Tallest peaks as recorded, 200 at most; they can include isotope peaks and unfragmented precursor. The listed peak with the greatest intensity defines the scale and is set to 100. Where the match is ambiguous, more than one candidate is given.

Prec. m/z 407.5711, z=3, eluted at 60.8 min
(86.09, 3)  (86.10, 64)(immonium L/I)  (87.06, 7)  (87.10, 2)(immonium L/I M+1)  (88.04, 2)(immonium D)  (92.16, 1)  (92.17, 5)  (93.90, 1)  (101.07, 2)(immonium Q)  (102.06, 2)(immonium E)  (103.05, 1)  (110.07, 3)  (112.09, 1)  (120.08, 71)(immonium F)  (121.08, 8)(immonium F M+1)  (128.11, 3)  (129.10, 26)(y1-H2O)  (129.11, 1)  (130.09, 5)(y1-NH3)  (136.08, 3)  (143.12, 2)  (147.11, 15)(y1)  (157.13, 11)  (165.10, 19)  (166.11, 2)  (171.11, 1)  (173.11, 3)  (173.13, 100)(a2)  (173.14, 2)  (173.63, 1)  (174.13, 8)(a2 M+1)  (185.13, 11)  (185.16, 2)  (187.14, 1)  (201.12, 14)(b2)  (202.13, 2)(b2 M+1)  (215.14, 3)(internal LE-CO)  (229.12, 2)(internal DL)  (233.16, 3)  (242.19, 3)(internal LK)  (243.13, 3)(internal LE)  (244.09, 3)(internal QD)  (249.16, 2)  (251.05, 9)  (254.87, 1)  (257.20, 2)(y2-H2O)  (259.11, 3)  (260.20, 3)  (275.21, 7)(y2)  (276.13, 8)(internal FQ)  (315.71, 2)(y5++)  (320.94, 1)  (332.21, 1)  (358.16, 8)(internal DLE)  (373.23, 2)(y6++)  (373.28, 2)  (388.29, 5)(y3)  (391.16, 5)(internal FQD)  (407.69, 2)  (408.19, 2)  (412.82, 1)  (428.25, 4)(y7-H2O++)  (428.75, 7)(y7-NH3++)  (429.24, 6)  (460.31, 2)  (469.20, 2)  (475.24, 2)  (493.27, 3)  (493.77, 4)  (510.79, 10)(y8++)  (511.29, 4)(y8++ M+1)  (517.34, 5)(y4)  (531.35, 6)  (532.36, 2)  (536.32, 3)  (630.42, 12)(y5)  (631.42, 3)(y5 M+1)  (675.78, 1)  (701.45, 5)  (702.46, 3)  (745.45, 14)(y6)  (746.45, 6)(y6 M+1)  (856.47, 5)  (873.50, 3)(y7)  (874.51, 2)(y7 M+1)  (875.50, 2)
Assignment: SLFQDLELKK
Certainty: almost certain, 99%
PTMs: none
Elemental formula: C56H93N13O17
Matched intensity: 73%
Bonds covered: 8 of 9
Protein's organism: Mus musculus
Residues the ladder does not order: S1-L2

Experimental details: The sample derives from Mus musculus. Conditions of this sample: material: brain tryptic digest; dose: 100 ng peptide injected. enzyme=trypsin. The spectra come from Q Exactive, and fragmentation was by HCD.